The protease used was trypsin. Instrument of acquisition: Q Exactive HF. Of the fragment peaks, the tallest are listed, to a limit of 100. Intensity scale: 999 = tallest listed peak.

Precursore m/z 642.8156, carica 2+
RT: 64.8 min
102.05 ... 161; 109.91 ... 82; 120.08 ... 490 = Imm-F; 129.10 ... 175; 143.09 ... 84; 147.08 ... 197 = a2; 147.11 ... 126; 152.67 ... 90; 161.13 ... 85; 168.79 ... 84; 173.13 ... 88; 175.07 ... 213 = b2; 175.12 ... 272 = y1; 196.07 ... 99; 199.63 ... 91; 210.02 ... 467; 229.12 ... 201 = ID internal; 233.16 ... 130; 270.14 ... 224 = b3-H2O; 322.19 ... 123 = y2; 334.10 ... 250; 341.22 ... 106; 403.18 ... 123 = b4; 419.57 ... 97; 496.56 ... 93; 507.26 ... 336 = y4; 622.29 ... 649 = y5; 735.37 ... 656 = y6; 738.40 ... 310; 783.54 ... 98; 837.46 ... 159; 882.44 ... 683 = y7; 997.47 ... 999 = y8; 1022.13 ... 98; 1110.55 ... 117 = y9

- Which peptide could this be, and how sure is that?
  SSIDFLDNAFR
Probability correct: 99%

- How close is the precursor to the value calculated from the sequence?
  Taking 642.8146 as the calculated m/z, the error equals +1.6 ppm.

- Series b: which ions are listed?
  b2 and b4.

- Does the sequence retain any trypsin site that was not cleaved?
  No missed sites.